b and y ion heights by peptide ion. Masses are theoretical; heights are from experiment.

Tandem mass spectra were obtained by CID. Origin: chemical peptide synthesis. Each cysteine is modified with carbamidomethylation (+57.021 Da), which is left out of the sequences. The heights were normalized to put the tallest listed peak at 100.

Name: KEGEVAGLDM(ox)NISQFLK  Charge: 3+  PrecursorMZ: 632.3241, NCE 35
    204.1363:1 "y(3)++"
    258.1448:1 "b(2)"
    260.1969:4 "y(2)"
    268.1656:1 "y(4)++"
    272.1423:1 "b(5)++"
    307.6609:1 "b(6)++"
    311.6816:1 "y(5)++"
    315.1663:1 "b(3)"
    336.1716:1 "b(7)++"
    368.2236:1 "y(6)++"
    392.7136:2 "b(8)++"
    407.2653:12 "y(3)"
    425.2451:1 "y(7)++"
    444.2089:5 "b(4)"
    450.2271:3 "b(9)++"
    498.7628:14 "y(8)++"
    523.7448:13 "b(10)++"
    535.3239:10 "y(4)"
    543.2773:13 "b(5)"
    556.2762:17 "y(9)++"
    580.7662:14 "b(11)++"
    612.8183:5 "y(10)++"
    614.3144:25 "b(6)"
    622.3559:100 "y(5)"
    637.3083:3 "b(12)++"
    641.3290:3 "y(11)++"
    671.3359:11 "b(7)"
    676.8476:10 "y(12)++"
    680.8243:7 "b(13)++"
    726.3818:3 "y(13)++"
    735.4399:17 "y(6)"
    744.8536:11 "b(14)++"
    784.4199:16 "b(8)"
    818.3878:21 "b(15)++"
    819.4138:6 "y(15)++"
    849.4828:13 "y(7)"
    874.9298:66 "b(16)++"
    883.9351:3 "y(16)++"
    899.4469:11 "b(9)"
    996.5182:3 "y(8)"
    1046.4823:3 "b(10)"
    1111.5452:4 "y(9)"
    1160.5253:2 "b(11)"
    1224.6293:1 "y(10)"
    1273.6093:1 "b(12)"
    1281.6508:1 "y(11)"
    1360.6414:1 "b(13)"
    1451.7562:1 "y(13)"

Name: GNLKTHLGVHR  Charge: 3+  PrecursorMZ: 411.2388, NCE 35
    156.5926:1 "y(2)++"
    172.0717:14 "b(2)"
    175.1190:14 "y(1)"
    206.1268:1 "y(3)++"
    207.1290:1 "b(4)++"
    234.6375:3 "y(4)++"
    285.1557:4 "b(3)"
    291.1795:58 "y(5)++"
    312.1779:24 "y(2)"
    326.1823:30 "b(6)++"
    359.7090:7 "y(6)++"
    382.7243:30 "b(7)++"
    410.2328:1 "y(7)++"
    411.2350:1 "b(8)++"
    411.2463:1 "y(3)"
    413.2507:1 "b(4)"
    460.7693:5 "b(9)++"
    468.2677:100 "y(4)"
    474.2803:32 "y(8)++"
    514.2984:3 "b(5)"
    529.2987:25 "b(10)++"
    530.8223:72 "y(9)++"
    581.3518:27 "y(5)"
    651.3573:53 "b(6)"
    718.4107:1 "y(6)"
    764.4413:1 "b(7)"
    819.4584:1 "y(7)"
    821.4628:1 "b(8)"
    920.5312:1 "b(9)"

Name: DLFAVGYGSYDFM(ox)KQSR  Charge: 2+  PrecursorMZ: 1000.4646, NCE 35
    376.1867:23 "b(3)"
    390.2096:7 "y(3)"
    447.2238:30 "b(4)"
    518.3045:16 "y(4)"
    546.2922:14 "b(5)"
    603.3137:15 "b(6)"
    665.3399:8 "y(5)"
    699.3113:7 "y(11)++"
    727.8221:34 "y(12)++"
    766.3770:16 "b(7)"
    777.3563:24 "y(13)++"
    812.4083:77 "y(6)"
    823.3985:7 "b(8)"
    886.4091:36 "y(15)++"
    910.4305:13 "b(9)"
    913.4087:3 "b(16)++"
    927.4353:27 "y(7)"
    942.9511:61 "y(16)++"
    1073.4939:4 "b(10)"
    1090.4987:15 "y(8)"
    1177.5306:20 "y(9)"
    1188.5208:6 "b(11)"
    1234.5521:82 "y(10)"
    1335.5892:4 "b(12)"
    1397.6155:30 "y(11)"
    1454.6368:100 "y(12)"
    1482.6246:2 "b(13)"
    1553.7053:14 "y(13)"
    1610.7196:1 "b(14)"
    1624.7424:8 "y(14)"
    1738.7781:2 "b(15)"
    1771.8108:1 "y(15)"
    1825.8102:5 "b(16)"

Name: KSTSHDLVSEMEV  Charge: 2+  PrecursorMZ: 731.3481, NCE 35
    216.1343:1 "b(2)"
    247.1288:1 "y(2)"
    317.1819:1 "b(3)"
    378.1693:7 "y(3)"
    385.1956:2 "b(7)++"
    404.2140:2 "b(4)"
    478.2458:6 "b(9)++"
    507.2119:4 "y(4)"
    541.2729:13 "b(5)"
    542.7671:15 "b(10)++"
    573.2608:8 "y(10)++"
    594.2440:16 "y(5)"
    608.2874:49 "b(11)++"
    623.7846:4 "y(11)++"
    656.2998:37 "b(6)"
    667.3007:35 "y(12)++"
    672.8087:100 "b(12)++"
    769.3839:10 "b(7)"
    806.3964:3 "y(7)"
    868.4523:44 "b(8)"
    921.4234:6 "y(8)"
    955.4843:11 "b(9)"
    1058.4823:3 "y(9)"
    1084.5270:14 "b(10)"
    1145.5143:3 "y(10)"
    1215.5674:15 "b(11)"
    1246.5620:2 "y(11)"
    1333.5940:3 "y(12)"
    1344.6100:1 "b(12)"

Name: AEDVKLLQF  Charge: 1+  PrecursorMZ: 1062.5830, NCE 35
    316.1139:6 "b(3)"
    407.2289:1 "y(3)"
    415.1823:15 "b(4)"
    520.3130:2 "y(4)"
    543.2773:11 "b(5)"
    648.4079:15 "y(5)"
    656.3614:57 "b(6)"
    747.4763:31 "y(6)"
    769.4454:100 "b(7)"
    862.5033:14 "y(7)"
    897.5040:81 "b(8)"
    991.5459:1 "y(8)"

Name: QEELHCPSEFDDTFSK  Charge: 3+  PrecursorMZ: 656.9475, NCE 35
    234.1448:5 "y(2)"
    258.1085:4 "b(2)"
    299.1476:2 "y(5)++"
    319.1506:1 "b(5)++"
    356.6610:3 "y(6)++"
    381.2133:9 "y(3)"
    387.1510:7 "b(3)"
    399.1660:5 "b(6)++"
    430.1953:24 "y(7)++"
    482.2609:69 "y(4)"
    491.2084:5 "b(8)++"
    494.7166:5 "y(8)++"
    500.2351:8 "b(4)"
    538.2325:27 "y(9)++"
    555.7297:12 "b(9)++"
    586.7590:65 "y(10)++"
    597.2878:29 "y(5)"
    629.2639:7 "b(10)++"
    637.2940:8 "b(5)"
    666.7743:38 "y(11)++"
    686.7773:5 "b(11)++"
    712.3148:58 "y(6)"
    735.3037:46 "y(12)++"
    744.2908:5 "b(12)++"
    791.8458:24 "y(13)++"
    797.3246:7 "b(6)"
    856.3671:23 "y(14)++"
    859.3832:100 "y(7)"
    868.3489:3 "b(14)++"
    911.8649:4 "b(15)++"
    920.8884:5 "y(15)++"
    981.4095:1 "b(8)"
    988.4258:29 "y(8)"
    1075.4579:12 "y(9)"
    1110.4520:1 "b(9)"
    1172.5106:44 "y(10)"
    1332.5413:3 "y(11)"

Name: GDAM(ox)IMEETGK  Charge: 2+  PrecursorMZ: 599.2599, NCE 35
    173.0557:1 "b(2)"
    204.1343:7 "y(2)"
    244.0928:6 "b(3)"
    282.1372:1 "y(5)++"
    305.1819:15 "y(3)"
    347.6574:1 "y(6)++"
    391.1282:21 "b(4)"
    434.2245:23 "y(4)"
    477.7172:20 "y(8)++"
    504.2122:44 "b(5)"
    513.2357:41 "y(9)++"
    563.2672:43 "y(5)"
    635.2527:20 "b(6)"
    694.3076:100 "y(6)"
    764.2953:16 "b(7)"
    807.3917:60 "y(7)"
    893.3380:12 "b(8)"
    954.4271:12 "y(8)"
    994.3856:14 "b(9)"
    1025.4642:3 "y(9)"
    1051.4071:3 "b(10)"

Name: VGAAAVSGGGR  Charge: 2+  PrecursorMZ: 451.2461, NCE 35
    157.0972:6 "b(2)"
    175.1190:1 "y(1)"
    228.1343:12 "b(3)"
    232.1404:1 "y(2)"
    266.6455:1 "y(6)++"
    289.1619:7 "y(3)"
    299.1714:18 "b(4)"
    302.1641:1 "y(7)++"
    337.6826:1 "y(8)++"
    346.1833:51 "y(4)"
    370.2085:52 "b(5)"
    373.2012:10 "y(9)++"
    401.7119:2 "y(10)++"
    433.2154:100 "y(5)"
    469.2769:45 "b(6)"
    532.2838:81 "y(6)"
    556.3090:17 "b(7)"
    603.3209:57 "y(7)"
    613.3304:4 "b(8)"
    670.3519:1 "b(9)"
    674.3580:21 "y(8)"
    727.3734:1 "b(10)"
    745.3951:9 "y(9)"
    802.4166:7 "y(10)"

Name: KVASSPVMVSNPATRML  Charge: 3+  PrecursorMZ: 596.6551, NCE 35
    210.1254:1 "y(3)++"
    228.1707:1 "b(2)"
    237.1396:1 "b(5)++"
    263.1424:7 "y(2)"
    285.6659:1 "b(6)++"
    296.1678:1 "y(5)++"
    299.2078:1 "b(3)"
    335.2001:1 "b(7)++"
    344.6942:23 "y(6)++"
    386.2398:5 "b(4)"
    400.7204:3 "b(8)++"
    401.7156:7 "y(7)++"
    419.2435:6 "y(3)"
    445.2317:7 "y(8)++"
    450.2546:20 "b(9)++"
    473.2718:5 "b(5)"
    493.7706:17 "b(10)++"
    494.7658:10 "y(9)++"
    520.2912:9 "y(4)"
    550.7921:13 "b(11)++"
    560.2861:5 "y(10)++"
    570.3246:6 "b(6)"
    591.3283:4 "y(5)"
    599.3184:1 "b(12)++"
    634.8370:3 "b(13)++"
    658.3467:3 "y(12)++"
    669.3930:10 "b(7)"
    685.3608:6 "b(14)++"
    688.3810:53 "y(6)"
    745.3787:2 "y(14)++"
    763.4114:48 "b(15)++"
    780.8973:2 "y(15)++"
    800.4335:15 "b(8)"
    802.4240:19 "y(7)"
    828.9316:100 "b(16)++"
    830.4315:50 "y(16)++"
    889.4560:8 "y(8)"
    899.5019:6 "b(9)"
    986.5339:4 "b(10)"
    988.5244:3 "y(9)"
    1100.5769:6 "b(11)"
    1119.5649:1 "y(10)"
    1197.6296:1 "b(12)"
    1218.6333:1 "y(11)"

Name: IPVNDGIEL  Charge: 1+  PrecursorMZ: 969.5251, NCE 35
    310.2125:2 "b(3)"
    374.2286:1 "y(3)"
    424.2554:11 "b(4)"
    431.2500:1 "y(4)"
    539.2824:33 "b(5)"
    546.2770:3 "y(5)"
    596.3038:41 "b(6)"
    660.3199:15 "y(6)"
    709.3879:43 "b(7)"
    759.3883:3 "y(7)"
    838.4305:100 "b(8)"
    856.4411:66 "y(8)"

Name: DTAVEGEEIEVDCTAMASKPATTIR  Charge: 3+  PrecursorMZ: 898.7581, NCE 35
    281.1714:1 "y(5)++"
    288.1190:12 "b(3)"
    288.2030:12 "y(2)"
    329.6978:1 "y(6)++"
    387.1874:28 "b(4)"
    389.2507:1 "y(3)"
    393.7452:2 "y(7)++"
    437.2613:1 "y(8)++"
    472.7798:5 "y(9)++"
    490.2984:1 "y(4)"
    516.2300:33 "b(5)"
    538.3000:6 "y(10)++"
    561.3355:1 "y(5)"
    573.2515:12 "b(6)"
    573.8186:12 "y(11)++"
    624.3425:8 "y(12)++"
    658.3882:22 "y(6)"
    702.2941:26 "b(7)"
    761.8713:100 "y(14)++"
    786.4832:3 "y(7)"
    831.3367:35 "b(8)"
    873.5153:4 "y(8)"
    944.4207:42 "b(9)"
    944.5524:42 "y(9)"
    1018.9430:1 "b(19)++"
    1073.4634:20 "b(10)"
    1075.5929:6 "y(10)"
    1102.9879:1 "b(21)++"
    1146.6300:32 "y(11)"
    1172.5317:18 "b(11)"
    1247.6776:1 "y(12)"
    1260.5776:1 "b(24)++"
    1287.5587:2 "b(12)"
    1290.1200:1 "y(24)++"
    1407.7083:1 "y(13)"
    1447.5894:2 "b(13)"
    1522.7352:1 "y(14)"
    1548.6370:1 "b(14)"
    1619.6741:1 "b(15)"
    1621.8036:1 "y(15)"
    1750.7146:1 "b(16)"
    1750.8462:1 "y(16)"
    1821.7517:1 "b(17)"
    1863.9303:1 "y(17)"
    1908.7837:1 "b(18)"

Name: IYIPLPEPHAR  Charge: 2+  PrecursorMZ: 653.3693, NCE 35
    246.1561:1 "y(2)"
    277.1547:27 "b(2)"
    305.1588:1 "y(5)++"
    353.6852:5 "y(6)++"
    390.2387:14 "b(3)"
    410.2272:1 "y(7)++"
    458.7536:40 "y(8)++"
    480.2677:4 "y(4)"
    487.2915:2 "b(4)"
    515.2957:29 "y(9)++"
    566.3135:1 "b(10)++"
    596.8273:1 "y(10)++"
    600.3755:8 "b(5)"
    609.3104:1 "y(5)"
    697.4283:1 "b(6)"
    706.3631:27 "y(6)"
    819.4471:2 "y(7)"
    826.4709:2 "b(7)"
    916.4999:100 "y(8)"
    923.5237:1 "b(8)"
    1029.5840:3 "y(9)"
    1060.5826:1 "b(9)"
    1131.6198:1 "b(10)"
    1192.6473:1 "y(10)"

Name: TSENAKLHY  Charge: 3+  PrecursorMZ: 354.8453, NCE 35
    182.0812:6 "y(1)"
    189.0870:7 "b(2)"
    216.6157:1 "y(3)++"
    280.6632:1 "y(4)++"
    316.1559:1 "b(6)++"
    316.1818:1 "y(5)++"
    318.1296:1 "b(3)"
    319.1401:1 "y(2)"
    372.6980:1 "b(7)++"
    373.2032:3 "y(6)++"
    432.2242:6 "y(3)"
    437.7245:51 "y(7)++"
    441.2274:12 "b(8)++"
    481.2405:100 "y(8)++"
    503.2096:1 "b(5)"
    560.3191:1 "y(4)"
    631.3046:1 "b(6)"
    631.3562:1 "y(5)"
    744.3887:1 "b(7)"
    745.3992:1 "y(6)"

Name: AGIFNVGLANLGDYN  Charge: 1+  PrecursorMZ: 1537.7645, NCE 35
    581.2566:1 "y(5)"
    602.3297:7 "b(6)"
    695.2995:17 "y(6)"
    766.3366:24 "y(7)"
    772.4352:12 "b(8)"
    843.4723:23 "b(9)"
    879.4207:5 "y(8)"
    936.4421:84 "y(9)"
    957.5153:18 "b(10)"
    1035.5105:30 "y(10)"
    1070.5994:75 "b(11)"
    1127.6207:12 "b(12)"
    1149.5535:19 "y(11)"
    1242.6477:69 "b(13)"
    1296.6219:22 "y(12)"
    1405.7111:100 "b(14)"
    1466.7274:2 "y(14)"